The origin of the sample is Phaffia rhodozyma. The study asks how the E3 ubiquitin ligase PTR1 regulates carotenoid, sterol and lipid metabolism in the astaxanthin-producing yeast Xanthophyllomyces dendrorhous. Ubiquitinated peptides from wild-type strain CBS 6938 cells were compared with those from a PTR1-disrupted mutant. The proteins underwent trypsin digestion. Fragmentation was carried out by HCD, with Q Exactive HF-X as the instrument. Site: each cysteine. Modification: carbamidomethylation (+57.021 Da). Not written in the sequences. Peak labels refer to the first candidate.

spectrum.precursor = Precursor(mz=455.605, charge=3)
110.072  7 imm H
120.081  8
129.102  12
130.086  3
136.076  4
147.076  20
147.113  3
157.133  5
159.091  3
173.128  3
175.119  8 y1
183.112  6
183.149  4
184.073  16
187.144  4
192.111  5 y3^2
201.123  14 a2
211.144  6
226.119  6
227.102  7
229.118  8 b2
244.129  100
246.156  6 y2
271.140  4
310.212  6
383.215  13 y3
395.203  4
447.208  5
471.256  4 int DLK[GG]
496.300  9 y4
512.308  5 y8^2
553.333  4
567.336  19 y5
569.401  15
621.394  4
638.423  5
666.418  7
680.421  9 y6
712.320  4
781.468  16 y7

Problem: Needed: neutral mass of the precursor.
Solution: Take the m/z, subtract 1.00728, multiply what remains by 3, and you get 1363.793 Da.

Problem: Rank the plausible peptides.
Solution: LDLK[GG]TIALHAR, probability 0.99

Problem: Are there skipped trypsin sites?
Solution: Missed cleavages: none.

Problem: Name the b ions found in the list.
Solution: b2.

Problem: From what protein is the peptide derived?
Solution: Tbp-domain-containing protein (A0A0F7SIL3), residues 107 to 117.

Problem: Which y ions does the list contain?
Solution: y1, y2, y3, y4, y5, y6, y7 and y8.